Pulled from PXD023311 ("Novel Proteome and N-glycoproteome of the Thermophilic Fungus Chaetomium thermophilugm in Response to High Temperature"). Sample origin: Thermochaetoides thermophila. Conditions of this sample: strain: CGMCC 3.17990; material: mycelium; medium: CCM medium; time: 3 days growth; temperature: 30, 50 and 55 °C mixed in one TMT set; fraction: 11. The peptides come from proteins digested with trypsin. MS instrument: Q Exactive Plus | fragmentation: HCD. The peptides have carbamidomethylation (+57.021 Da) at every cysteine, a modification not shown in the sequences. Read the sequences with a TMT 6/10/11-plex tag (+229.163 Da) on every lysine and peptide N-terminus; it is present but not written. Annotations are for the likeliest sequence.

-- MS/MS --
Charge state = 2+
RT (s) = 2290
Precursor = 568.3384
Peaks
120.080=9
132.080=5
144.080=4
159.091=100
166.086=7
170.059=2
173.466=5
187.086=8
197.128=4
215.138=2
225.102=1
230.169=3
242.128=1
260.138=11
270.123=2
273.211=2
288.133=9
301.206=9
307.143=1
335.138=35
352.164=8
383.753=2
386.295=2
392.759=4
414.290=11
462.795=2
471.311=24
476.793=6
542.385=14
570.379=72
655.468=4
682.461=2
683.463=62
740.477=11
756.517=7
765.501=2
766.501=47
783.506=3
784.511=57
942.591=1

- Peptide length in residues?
  8 residues long.

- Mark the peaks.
  120.080,Imm-F
159.091,Imm-W
166.086,y1
197.128,internal-LT-H2O
215.138,internal-LT
230.169,cleaved tag
260.138,internal-TW-CO
270.123,internal-TW-H2O
273.211,a1
288.133,internal-TW
301.206,b1
352.164,y2
386.295,a2
414.290,b2
471.311,b3
542.385,a4
570.379,b4
655.468,a5
683.463,b5
756.517,a6
766.501,b6-H2O
784.511,b6

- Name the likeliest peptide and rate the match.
  AIGVLTWF
Confidence: very strong